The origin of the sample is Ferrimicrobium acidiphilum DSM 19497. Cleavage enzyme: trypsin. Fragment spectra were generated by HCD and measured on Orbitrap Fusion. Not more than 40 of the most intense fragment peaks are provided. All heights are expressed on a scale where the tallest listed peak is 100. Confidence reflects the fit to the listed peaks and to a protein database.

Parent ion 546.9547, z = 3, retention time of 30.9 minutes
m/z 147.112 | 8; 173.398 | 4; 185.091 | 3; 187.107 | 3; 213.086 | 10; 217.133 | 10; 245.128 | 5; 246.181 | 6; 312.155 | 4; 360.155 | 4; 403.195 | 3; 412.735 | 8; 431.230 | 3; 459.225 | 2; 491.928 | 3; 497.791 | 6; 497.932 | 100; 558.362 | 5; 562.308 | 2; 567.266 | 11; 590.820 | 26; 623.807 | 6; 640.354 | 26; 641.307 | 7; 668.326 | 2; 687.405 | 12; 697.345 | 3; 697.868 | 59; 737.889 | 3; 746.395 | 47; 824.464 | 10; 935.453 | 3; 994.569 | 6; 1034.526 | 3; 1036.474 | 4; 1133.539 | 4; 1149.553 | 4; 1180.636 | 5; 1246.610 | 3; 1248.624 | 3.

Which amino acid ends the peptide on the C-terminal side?
K (lysine).

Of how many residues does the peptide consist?
It has 15 residues.

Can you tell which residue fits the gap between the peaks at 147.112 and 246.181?
That is a gap of 99.069, so it matches valine (V) (residue mass 99.068).

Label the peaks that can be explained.
y1 +K = 147.112, y2 +V = 246.181, y5 +AQI = 558.362, y6 +E = 687.405, y7 +H = 824.464, y7^2+ = 412.735, y9 +GL = 994.569, y9^2+ = 497.791, y10^2+ +E = 562.308, y11 +G = 1180.636, y11^2+ = 590.820, y12^2+ +V = 640.354, y13^2+ +D = 697.868, y14^2+ +P = 746.395, y14^3+ = 497.932, b2 +FP = 245.128, b3 +D = 360.155, b4 +V = 459.225, b13^2+ = 697.345, y14-NH3^2+ = 737.889, a2 = 217.133, a4 = 431.230, internal PD-CO = 185.091, internal PD = 213.086, internal PDV = 312.155

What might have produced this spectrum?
{"FPDVGEGLHEAQIVK": "very strong"}